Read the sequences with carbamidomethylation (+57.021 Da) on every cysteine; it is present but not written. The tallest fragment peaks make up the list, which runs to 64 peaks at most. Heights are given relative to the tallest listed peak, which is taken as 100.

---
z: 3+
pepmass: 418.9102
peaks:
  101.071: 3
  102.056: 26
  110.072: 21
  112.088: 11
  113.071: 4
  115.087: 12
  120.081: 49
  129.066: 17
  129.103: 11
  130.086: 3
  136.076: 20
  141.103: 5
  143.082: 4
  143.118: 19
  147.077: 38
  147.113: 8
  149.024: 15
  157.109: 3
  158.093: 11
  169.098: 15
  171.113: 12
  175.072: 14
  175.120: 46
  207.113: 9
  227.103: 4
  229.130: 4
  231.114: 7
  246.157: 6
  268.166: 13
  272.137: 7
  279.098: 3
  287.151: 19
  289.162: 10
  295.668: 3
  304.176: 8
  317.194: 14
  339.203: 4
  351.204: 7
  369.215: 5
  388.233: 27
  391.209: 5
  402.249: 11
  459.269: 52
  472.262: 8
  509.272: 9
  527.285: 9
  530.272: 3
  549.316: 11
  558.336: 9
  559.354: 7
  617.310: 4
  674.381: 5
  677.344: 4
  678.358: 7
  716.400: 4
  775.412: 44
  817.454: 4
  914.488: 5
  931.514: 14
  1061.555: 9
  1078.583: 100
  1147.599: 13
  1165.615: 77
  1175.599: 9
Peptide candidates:
- VAPAVTSAVAAAAR (prob. 0.99)
Modifications: none
Elemental formula: C54H95N17O17
Theoretical neutral mass: 1253.7092 Da
Mass error: -0.3 ppm
Share of listed intensity explained: 27%
Bond coverage: 11 of 13
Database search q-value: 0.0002
Protein: NAD-dependent malic enzyme (SRIMR7_13035, A0ABY3YYS3)
Observed mass: 1253.709 Da
Order not fixed by the main ion series: V1-A2, S7-A8
Peak labels: 112.088 = R-NH3 immonium, 143.118 = a2, 157.109 = y1-H2O, 158.093 = y1-NH3, 171.113 = b2, 175.120 = y1, 229.130 = y2-NH3, 246.157 = y2, 268.166 = b3, 317.194 = y3, 339.203 = b4, 369.215 = internal-PAVT, 388.233 = y4, 459.269 = y5, 527.285 = internal-PAVTSA, 558.336 = y6, 716.400 = y8, 817.454 = y9

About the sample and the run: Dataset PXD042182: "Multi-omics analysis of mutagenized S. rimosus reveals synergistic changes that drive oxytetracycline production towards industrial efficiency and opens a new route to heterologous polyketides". The origin of the sample is Streptomyces rimosus subsp. rimosus. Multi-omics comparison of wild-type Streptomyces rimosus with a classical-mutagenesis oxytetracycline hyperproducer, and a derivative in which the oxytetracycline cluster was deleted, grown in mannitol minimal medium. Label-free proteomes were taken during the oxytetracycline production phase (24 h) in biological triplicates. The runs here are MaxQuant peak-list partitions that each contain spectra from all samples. Sample conditions: material: cells. Cleavage enzyme: trypsin. MS used: Q Exactive HF. The software merged each recognised isotope cluster into one peak at charge 1.